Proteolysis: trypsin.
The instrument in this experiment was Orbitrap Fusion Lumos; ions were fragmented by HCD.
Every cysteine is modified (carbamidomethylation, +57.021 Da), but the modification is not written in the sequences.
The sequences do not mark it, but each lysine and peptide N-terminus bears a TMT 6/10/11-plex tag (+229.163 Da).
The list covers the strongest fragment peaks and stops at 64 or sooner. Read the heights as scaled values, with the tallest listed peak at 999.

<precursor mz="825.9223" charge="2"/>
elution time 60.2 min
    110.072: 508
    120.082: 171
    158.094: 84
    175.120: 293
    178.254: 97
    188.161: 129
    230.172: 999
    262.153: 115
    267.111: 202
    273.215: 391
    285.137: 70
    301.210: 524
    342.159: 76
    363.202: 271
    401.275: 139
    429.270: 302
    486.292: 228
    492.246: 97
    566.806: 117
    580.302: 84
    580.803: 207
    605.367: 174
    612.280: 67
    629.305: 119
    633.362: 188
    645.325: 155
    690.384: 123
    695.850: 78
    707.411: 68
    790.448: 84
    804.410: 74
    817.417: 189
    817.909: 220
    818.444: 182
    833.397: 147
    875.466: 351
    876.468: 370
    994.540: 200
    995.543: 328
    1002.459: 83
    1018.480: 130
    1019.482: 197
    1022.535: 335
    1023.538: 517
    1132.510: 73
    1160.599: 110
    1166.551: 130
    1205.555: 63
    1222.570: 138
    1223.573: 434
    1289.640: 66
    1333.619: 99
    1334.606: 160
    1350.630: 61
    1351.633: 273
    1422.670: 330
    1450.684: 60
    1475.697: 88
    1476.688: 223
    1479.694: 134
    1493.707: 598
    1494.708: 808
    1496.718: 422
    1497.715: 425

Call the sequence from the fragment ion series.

The precursor at m/z 825.9223, charge 2+, has a neutral mass of 1649.830 Da.

y ladder (C-terminus first), start = water + proton (19.018):
y1 175.120: +156.102 = R
y2 262.153: +87.033 = S
y3 363.202: +101.049 = T
y4 492.246: +129.044 = E
y5 629.305: +137.059 = H
y7 833.397: +204.092 = a gap that may be F + G (this step gives no order)
y9 1018.480: +185.083 = a gap that may be A + N, or G + Q (this step gives no order)
y11 1222.570: +204.090 = a gap that may be F + G (this step gives no order)
y12 1350.630: +128.060 = Q
MH+ - last y ion: 300.21 = A with the terminal +229.16

In the b series, reading runs from the N-terminus and begins at a proton (1.007):
b1 301.210: +300.203 = A with the terminal +229.16
b2 429.270: +128.060 = Q
b3 486.292: +57.022 = G
b4 633.362: +147.070 = F
b5 690.384: +57.022 = G
b6 818.444: +128.060 = Q
b7 875.466: +57.022 = G
b8 1022.535: +147.069 = F

The matched peptide reads AQGFGQGFHETSR and has a calculated mass of 1649.811 Da.

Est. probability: 0.99
Peak labels: y_1 = 175.120, y_2 = 262.153, y_3 = 363.202, y_4 = 492.246, y_5 = 629.305, y_7 = 833.397, y_9 = 1018.480, y_11 = 1222.570, y_12 = 1350.630, b_1 = 301.210, b_2 = 429.270, b_3 = 486.292, b_4 = 633.362, b_5 = 690.384, b_6 = 818.444, b_7 = 875.466, b_8 = 1022.535, b_9^2 = 580.302, y_1-17 = 158.094, y_5-17 = 612.280, y_11-17 = 1205.555, a_1 = 273.215, a_2 = 401.275, a_4 = 605.367, a_6 = 790.448, a_8 = 994.540, int(GFH) = 342.159, immonium H = 110.072, immonium F = 120.082, whole tag = 230.172, b_7 iso1 = 876.468